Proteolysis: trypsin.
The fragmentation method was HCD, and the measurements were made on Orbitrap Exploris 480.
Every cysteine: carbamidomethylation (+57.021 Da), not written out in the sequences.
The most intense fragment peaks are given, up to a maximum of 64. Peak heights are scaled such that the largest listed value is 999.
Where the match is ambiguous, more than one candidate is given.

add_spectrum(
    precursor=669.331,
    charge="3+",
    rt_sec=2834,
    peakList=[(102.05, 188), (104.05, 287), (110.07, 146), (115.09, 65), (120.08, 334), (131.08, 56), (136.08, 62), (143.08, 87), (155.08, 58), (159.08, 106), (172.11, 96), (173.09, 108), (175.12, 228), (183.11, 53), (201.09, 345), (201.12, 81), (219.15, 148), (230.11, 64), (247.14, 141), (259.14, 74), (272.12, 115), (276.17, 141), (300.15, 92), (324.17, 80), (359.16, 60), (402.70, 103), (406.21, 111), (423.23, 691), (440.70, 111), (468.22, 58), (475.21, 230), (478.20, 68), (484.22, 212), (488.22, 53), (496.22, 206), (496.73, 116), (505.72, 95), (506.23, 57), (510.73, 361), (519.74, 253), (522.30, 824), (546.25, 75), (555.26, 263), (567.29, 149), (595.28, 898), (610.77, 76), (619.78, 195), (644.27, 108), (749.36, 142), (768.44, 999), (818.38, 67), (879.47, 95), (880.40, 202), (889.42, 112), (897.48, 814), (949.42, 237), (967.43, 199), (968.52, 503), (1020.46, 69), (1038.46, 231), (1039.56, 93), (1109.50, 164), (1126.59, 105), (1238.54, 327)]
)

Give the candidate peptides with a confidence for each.
GDVSHVPGMSAAEVFVFTR
Match probability: 99%

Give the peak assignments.
175.12 [y1]; 276.17 [y2]; 423.23 [y3]; 522.30 [y4]; 768.44 [y6]; 897.48 [y7]; 968.52 [y8]; 1039.56 [y9]; 1126.59 [y10]; 272.12 [b3]; 359.16 [b4]; 496.22 [b5]; 595.28 [b6]; 749.36 [b8]; 880.40 [b9]; 440.70 [b9^2+]; 967.43 [b10]; 484.22 [b10^2+]; 1038.46 [b11]; 519.74 [b11^2+]; 1109.50 [b12]; 555.26 [b12^2+]; 1238.54 [b13]; 619.78 [b13^2+]; 259.14 [y2-17]; 406.21 [y3-17]; 879.47 [y7-18]; 478.20 [b5-18]; 949.42 [b10-18]; 475.21 [b10-18^2+]; 1020.46 [b11-18]; 510.73 [b11-18^2+]; 546.25 [b12-18^2+]; 610.77 [b13-18^2+]; 468.22 [a5]; 567.29 [a6]; 115.09 [int AA-28]; 131.08 [int SA-28]; 143.08 [int AA]; 155.08 [int PG]; 159.08 [int SA]; 173.09 [int AE-28]; 201.09 [int AE]; 219.15 [int VF-28]; 230.11 [int SAA]; 247.14 [int VF]; 300.15 [int AEV]; 324.17 [int VSH]; 102.05 [imm(E)]; 104.05 [imm(M)]; 110.07 [imm(H)]; 120.08 [imm(F)]

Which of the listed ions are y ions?
y1, y2, y3, y4, y6, y7, y8, y9 and y10.

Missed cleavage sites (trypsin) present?
No missed cleavages.